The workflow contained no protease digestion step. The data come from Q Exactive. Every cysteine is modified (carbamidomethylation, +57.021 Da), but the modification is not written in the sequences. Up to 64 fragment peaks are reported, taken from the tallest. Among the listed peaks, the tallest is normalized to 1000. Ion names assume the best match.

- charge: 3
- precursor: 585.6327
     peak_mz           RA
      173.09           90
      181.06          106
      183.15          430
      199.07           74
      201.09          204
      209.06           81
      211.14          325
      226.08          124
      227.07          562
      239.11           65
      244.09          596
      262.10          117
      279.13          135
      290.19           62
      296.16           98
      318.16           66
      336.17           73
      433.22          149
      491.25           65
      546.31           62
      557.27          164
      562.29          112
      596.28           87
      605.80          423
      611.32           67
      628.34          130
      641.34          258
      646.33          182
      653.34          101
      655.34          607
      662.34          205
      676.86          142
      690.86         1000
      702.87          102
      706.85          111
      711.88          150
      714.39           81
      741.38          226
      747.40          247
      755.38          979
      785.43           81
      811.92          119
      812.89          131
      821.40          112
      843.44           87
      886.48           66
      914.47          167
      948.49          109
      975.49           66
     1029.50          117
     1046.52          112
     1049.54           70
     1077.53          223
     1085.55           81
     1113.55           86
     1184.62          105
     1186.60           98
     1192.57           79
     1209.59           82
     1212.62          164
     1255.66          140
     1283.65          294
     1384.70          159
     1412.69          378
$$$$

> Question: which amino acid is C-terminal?
Asparagine [N].

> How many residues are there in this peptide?
Its length is 17 residues.

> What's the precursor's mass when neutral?
1753.876 Da, calculated as (m/z − 1.00728) × 3.

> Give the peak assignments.
183.15 [a2], 211.14 [b2], 244.09 [y2-H2O], 262.10 [y2], 290.19 [b3-H2O], 296.16 [internal PPT], 318.16 [internal PTH-H2O], 336.17 [internal PTH], 433.22 [internal PPTH], 546.31 [b5], 596.28 [internal PPTHY], 653.34 [b13-H2O++], 662.34 [b13++], 702.87 [b14-H2O++], 711.88 [b14++], 747.40 [b15++], 811.92 [b16++], 812.89 [y16-NH3++], 821.40 [y16++], 975.49 [y10], 1029.50 [y11-NH3], 1046.52 [y11], 1209.59 [y12]

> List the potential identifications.
IPPTHYAASRAASVAEN (almost certain)

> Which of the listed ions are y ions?
y2, y10, y11, y12 and y16.